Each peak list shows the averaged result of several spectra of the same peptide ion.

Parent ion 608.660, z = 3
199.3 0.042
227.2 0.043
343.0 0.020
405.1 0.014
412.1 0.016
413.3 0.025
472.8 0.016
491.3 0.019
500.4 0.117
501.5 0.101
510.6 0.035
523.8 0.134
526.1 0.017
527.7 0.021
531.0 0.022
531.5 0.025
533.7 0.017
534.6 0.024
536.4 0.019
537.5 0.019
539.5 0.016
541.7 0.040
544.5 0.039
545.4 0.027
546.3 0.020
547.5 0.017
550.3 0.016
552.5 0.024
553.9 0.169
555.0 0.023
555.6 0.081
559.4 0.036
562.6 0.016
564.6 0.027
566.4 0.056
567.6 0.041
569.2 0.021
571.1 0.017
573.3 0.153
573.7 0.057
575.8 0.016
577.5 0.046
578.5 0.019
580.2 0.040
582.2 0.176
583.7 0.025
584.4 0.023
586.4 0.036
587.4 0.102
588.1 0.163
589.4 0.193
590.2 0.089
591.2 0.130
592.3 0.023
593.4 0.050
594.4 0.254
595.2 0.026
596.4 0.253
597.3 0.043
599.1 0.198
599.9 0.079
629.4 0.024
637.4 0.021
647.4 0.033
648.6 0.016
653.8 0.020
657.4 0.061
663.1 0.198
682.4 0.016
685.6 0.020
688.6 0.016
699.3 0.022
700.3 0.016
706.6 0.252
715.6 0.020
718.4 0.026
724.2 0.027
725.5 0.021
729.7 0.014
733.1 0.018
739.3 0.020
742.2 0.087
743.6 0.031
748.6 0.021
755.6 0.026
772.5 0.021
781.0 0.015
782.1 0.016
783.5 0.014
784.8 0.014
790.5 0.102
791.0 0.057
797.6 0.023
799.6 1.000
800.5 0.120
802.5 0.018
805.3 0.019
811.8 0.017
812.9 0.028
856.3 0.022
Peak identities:
227.2  b2
413.3  b4
500.4  b5
553.9  y10^2+
587.4  y5
589.4  y11^2+
647.4  b6
648.6  b6 iso1
663.1  y12^2+
706.6  y13^2+
718.4  b7
742.2  y14^2+
790.5  y15-H2O^2+
799.6  y15^2+
Leading candidate: LIDASFASPTHPQQALK (0.99)
Mods: none | Theoretical neutral mass: 1822.9577 Da | Share of listed intensity explained: 38% | Backbone bonds with an ion: 7 of 16 | Source protein: cytokinesis protein 3 (cyk3, O14302) | Taxon: Schizosaccharomyces pombe

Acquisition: Species of origin: Schizosaccharomyces pombe. The fragments were produced by CID. Fragment masses are of low resolution, good to about 0.5 m/z.